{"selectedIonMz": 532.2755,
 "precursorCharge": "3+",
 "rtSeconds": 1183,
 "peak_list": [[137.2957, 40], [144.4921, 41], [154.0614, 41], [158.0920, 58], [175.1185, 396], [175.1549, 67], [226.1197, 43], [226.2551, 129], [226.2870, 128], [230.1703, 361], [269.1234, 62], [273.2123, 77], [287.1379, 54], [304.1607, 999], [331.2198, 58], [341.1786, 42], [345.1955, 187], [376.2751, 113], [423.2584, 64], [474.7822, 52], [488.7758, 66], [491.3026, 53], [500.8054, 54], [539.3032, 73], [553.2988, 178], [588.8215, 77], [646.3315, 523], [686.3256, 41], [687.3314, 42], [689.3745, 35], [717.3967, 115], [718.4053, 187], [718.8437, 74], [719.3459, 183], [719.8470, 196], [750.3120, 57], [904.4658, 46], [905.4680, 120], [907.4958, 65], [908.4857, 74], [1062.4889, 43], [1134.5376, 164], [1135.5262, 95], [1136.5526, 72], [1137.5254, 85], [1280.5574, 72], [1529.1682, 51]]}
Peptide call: (tmt)-EK(tmt)EMEADER
Estimated confidence: very strong
Close rivals: n/a
Molecular formula: C60[13C]8H113N15[15N]2O24S
Backbone bonds with an ion: 6 of 8
Protein: RNA-binding protein 25 (RBM25, P49756)
Species: Homo sapiens
Observed mass: 1593.805 Da
Stretches of unproven order: E1-E3
Assigned peaks: 158.0920 -> y1-17; 175.1185 -> y1; 230.1703 -> tag ion; 287.1379 -> y2-17; 304.1607 -> y2; 331.2198 -> a1; 423.2584 -> b3^2; 488.7758 -> b4^2; 553.2988 -> b5^2; 588.8215 -> b6^2; 646.3315 -> b7^2; 750.3120 -> y6

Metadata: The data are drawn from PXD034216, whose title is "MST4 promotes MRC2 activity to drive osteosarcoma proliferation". Species of origin: Homo sapiens. Sample conditions: strain: SaOS-2; material: osteosarcoma cells; tmt mix: MST4 overexpression and empty vector control, three replicates each. Peptides were generated by digestion with trypsin. MS/MS on Orbitrap Fusion, fragmentation by HCD.